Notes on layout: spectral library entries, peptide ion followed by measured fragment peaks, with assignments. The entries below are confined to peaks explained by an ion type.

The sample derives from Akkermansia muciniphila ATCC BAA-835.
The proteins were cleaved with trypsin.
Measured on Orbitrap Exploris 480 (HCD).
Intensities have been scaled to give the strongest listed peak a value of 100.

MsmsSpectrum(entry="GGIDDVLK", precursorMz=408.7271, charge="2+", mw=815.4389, mz=[115.050, 129.102, 130.086, 143.118, 147.113, 171.113, 187.108, 200.140, 201.123, 215.102, 228.134, 229.118, 231.061, 242.187, 260.197, 286.139, 330.129, 343.158, 344.145, 351.706, 359.265, 440.177, 443.214, 458.190, 474.292, 571.308, 572.293, 589.319, 702.403, 759.422], ab=[10, 9, 6, 23, 15, 5, 1, 2, 1, 1, 3, 2, 2, 2, 16, 2, 20, 1, 4, 5, 8, 1, 6, 1, 14, 3, 2, 100, 14, 2], label=["b2", "y1-H2O", "y1-NH3", "internal-GI-CO", "y1", "internal-GI", "internal-DV-CO", "a3", "internal-ID-CO", "internal-DV", "b3", "internal-ID", "internal-DD", "y2-H2O", "y2", "internal-GID", "internal-DDV", "b4", "internal-IDD", "y6²⁺", "y3", "b5-H2O", "internal-IDDV", "b5", "y4", "y5-H2O", "y5-NH3", "y5", "y6", "y7"])
Probability: 99%